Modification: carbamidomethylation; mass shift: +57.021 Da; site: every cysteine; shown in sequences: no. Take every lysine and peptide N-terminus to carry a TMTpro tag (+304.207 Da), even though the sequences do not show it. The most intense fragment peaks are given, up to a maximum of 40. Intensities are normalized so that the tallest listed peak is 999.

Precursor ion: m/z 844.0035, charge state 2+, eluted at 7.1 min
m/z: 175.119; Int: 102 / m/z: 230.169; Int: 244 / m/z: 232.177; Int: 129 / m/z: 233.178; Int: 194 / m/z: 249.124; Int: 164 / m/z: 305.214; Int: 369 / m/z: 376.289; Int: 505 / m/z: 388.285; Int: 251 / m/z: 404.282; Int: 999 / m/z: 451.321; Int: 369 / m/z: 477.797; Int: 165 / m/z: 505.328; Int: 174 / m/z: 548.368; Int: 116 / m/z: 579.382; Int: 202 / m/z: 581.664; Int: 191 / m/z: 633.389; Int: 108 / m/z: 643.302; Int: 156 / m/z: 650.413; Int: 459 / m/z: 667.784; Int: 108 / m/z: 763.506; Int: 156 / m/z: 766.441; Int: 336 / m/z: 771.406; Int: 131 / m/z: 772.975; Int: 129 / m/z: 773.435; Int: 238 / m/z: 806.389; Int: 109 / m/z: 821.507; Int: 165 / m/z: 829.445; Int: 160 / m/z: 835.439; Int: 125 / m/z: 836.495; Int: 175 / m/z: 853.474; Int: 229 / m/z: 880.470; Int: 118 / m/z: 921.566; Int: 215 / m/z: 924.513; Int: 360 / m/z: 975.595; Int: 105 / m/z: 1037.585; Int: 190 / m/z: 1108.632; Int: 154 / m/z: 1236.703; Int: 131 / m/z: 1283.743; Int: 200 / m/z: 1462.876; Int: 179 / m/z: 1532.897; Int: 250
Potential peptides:
1. VTFNSALAQK: near certain
Chemical formula: C64[13C]14H129N15[15N]4O21; Monoisotopic mass: 1685.9962 Da; Share of listed intensity explained: 60%; Bonds covered: 8 of 9; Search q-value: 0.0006; Order not fixed by the main ion series: F3-N4
Matched peaks: y1 at 451.32; y2 at 579.38; y3 at 650.41; y4 at 763.51; y6 at 921.57; y9 at 1283.74; b1 at 404.28; b2 at 505.33; b4 at 766.44; b5 at 853.47; b6 at 924.51; b7 at 1037.59; b8 at 1108.63; b9 at 1236.70; y3-NH3 at 633.39; a1 at 376.29; int. TF at 249.12; cleaved tag at 305.21

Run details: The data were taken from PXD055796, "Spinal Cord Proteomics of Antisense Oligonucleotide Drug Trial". The sample comes from Homo sapiens. Conditions of this sample: run type: fraction series; material: spinal cord tissue; extract: high-pH reversed-phase peptide fraction; fraction: 24. Digestion was done with trypsin. The peptide ions were fragmented by HCD; the mass spectrometer was Orbitrap Astral.